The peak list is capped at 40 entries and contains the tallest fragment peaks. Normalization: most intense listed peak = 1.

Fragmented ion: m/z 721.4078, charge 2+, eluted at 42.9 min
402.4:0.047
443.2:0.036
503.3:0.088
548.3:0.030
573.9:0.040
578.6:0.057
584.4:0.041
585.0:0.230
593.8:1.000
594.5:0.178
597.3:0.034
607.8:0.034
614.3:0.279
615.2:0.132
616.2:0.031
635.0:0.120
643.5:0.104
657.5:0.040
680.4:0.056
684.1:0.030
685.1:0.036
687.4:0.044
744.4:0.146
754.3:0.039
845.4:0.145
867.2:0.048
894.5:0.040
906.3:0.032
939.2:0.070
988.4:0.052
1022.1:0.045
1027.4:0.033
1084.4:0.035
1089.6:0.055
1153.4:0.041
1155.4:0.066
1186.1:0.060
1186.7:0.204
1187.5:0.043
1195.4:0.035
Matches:
- VGVPTE(me)TGALTLNR | fairly confident, 90%
Formula: C62H108N18O21 | Precursor mass error: +5.1 ppm | Cleavages seen: 9 of 13 | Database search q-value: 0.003
Explained peaks: y3+ +LNR (402.4) | y4+ +T (503.3) | y6+ +AL (687.4) | y7+ +G (744.4) | y8+ +T (845.4) | y9+ +E(me) (988.4) | y10+ +T (1089.6) | y11+ +P (1186.7) | y11++ (593.8) | y12++ +V (643.5) | b6+ (597.3) | y11-H2O++ (585.0) | b7-H2O+ (680.4) | y11+ isotope (1187.5)

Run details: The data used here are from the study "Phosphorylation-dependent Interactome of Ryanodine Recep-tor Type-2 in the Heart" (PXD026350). This one is from Mus musculus. Experimental condition: material: heart ventricle lysate. Protein digestion was performed with trypsin. Mass spectrometer: LTQ Orbitrap Discovery. Fragmentation method: CID. Low-resolution MS/MS; allow 0.5 m/z on fragment masses.